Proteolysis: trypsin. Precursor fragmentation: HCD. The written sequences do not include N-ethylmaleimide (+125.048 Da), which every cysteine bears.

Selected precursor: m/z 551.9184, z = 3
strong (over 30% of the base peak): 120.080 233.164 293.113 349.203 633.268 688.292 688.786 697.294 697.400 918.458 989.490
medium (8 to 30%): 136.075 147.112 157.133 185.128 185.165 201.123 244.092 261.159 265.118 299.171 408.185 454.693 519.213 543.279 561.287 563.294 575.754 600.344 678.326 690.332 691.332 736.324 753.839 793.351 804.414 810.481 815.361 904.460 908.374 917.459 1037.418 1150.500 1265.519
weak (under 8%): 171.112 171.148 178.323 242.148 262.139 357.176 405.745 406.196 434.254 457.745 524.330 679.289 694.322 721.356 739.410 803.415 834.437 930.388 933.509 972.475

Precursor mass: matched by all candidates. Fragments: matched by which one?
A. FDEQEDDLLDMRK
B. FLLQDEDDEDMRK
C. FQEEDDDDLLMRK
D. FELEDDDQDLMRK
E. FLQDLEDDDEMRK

Pick E, FLQDLEDDDEMRK. b and y ions matched to peaks: 3 for A, 11 for B, 3 for C, 3 for D and 16 for E.

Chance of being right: 0.99
Peak annotations:
- 120.080: imm(F)
- 147.112: y1
- 233.164: a2
- 242.148: internal LQ
- 244.092: internal QD
- 261.159: b2
- 357.176: internal LQD
- 434.254: y3
- 454.693: y7++
- 519.213: y8++
- 563.294: y4
- 575.754: y9++
- 633.268: y10++
- 678.326: y5
- 688.292: y11-H2O++
- 688.786: y11-NH3++
- 697.294: y11++
- 753.839: y12++
- 793.351: y6
- 908.374: y7
- 1037.418: y8
- 1150.500: y9
- 1265.519: y10
Further peaks fit a co-eluting peptide: IANLEADLDK, 2+, precursor 551.29. Ions: b2 185.128, y2 262.139, b3 299.171, y5 561.287, y6 690.332, y7 803.415, y8 917.459